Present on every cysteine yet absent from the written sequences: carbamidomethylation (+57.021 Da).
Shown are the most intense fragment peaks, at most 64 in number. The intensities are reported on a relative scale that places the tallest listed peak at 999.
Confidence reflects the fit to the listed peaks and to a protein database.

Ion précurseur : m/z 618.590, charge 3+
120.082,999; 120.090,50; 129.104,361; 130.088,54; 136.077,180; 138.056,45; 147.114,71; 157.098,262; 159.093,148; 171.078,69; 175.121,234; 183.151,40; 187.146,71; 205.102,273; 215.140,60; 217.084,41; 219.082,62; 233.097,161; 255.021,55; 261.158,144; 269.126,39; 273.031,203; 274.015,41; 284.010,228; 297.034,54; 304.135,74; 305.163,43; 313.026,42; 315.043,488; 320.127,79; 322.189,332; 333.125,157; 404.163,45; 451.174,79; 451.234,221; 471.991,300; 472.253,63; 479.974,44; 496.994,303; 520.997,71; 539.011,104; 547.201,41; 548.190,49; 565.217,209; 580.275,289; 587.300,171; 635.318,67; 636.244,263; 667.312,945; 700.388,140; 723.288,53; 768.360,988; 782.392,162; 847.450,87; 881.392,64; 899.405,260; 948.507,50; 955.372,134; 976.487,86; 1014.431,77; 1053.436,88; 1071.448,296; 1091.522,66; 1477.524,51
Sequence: TMAM[Oxidation]NAFGDMTSEEFR
Assignment confidence: 0.98
Alternative assignments: none in contention
Modifications: oxidation on M4; Monoisotopic mass: 1852.7430 Da; Intensity explained: 57%; Bonds covered: 13 of 15; Protein: Procathepsin L (CTSL, P07711); Location: 74-89; Observed mass: 1852.748 Da; Residues the ladder does not order: T1-M2, A6-F7
Peak identities: {"y1": 175.121, "y2": 322.189, "y3": 451.234, "y4": 580.275, "y5": 667.312, "y6": 768.360, "y7": 899.405, "y8": 1014.431, "y9": 1071.448, "b2": 233.097, "b3": 304.135, "b4": 451.174, "b5": 565.217, "b9": 955.372, "y2-17": 305.163, "y7-18": 881.392, "y9-18": 1053.436, "b5-18": 547.201, "b5-17": 548.190, "a2": 205.102, "SE internal": 217.084, "AM[Oxidation] internal": 219.082, "FGD internal": 320.127, "AM[Oxidation]N internal": 333.125, "AM[Oxidation]NA internal": 404.163, "imm F": 120.082}

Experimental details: Sample origin: Homo sapiens. The fragments were produced by HCD.